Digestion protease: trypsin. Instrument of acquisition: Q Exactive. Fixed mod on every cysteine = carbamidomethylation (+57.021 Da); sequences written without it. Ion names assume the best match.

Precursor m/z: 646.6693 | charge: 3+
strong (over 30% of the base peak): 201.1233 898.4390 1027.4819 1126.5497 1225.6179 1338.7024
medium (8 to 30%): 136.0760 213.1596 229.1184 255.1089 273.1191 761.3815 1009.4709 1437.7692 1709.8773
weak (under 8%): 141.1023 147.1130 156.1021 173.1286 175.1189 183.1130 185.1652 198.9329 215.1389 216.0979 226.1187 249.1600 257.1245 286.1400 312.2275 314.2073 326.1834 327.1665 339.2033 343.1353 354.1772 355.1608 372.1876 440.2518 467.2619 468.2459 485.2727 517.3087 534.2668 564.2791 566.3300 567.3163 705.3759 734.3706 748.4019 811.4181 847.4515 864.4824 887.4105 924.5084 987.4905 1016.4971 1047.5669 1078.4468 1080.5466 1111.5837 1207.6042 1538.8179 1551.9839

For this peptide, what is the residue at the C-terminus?
The residue is arginine (R).

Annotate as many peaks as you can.
y1 at 175.1189; internal VL-CO at 185.1652; a2 at 201.1233; internal VL at 213.1596; internal TL at 215.1389; internal NT at 216.0979; b2 at 229.1184; internal GNT-H2O at 255.1089; internal GNT at 273.1191; b3 at 286.1400; internal VLV at 312.2275; internal TVL at 314.2073; y6-H2O 2+ at 372.1876; y4 at 517.3087; y6 at 761.3815; y7 at 898.4390; y8-H2O at 1009.4709; y8 at 1027.4819; y9 at 1126.5497; y10-H2O at 1207.6042; y10 at 1225.6179; y11 at 1338.7024; y12 at 1437.7692; y13 at 1538.8179; y15 at 1709.8773

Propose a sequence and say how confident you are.
DIGNTVLVVEHDEQTLR (confidence 99%)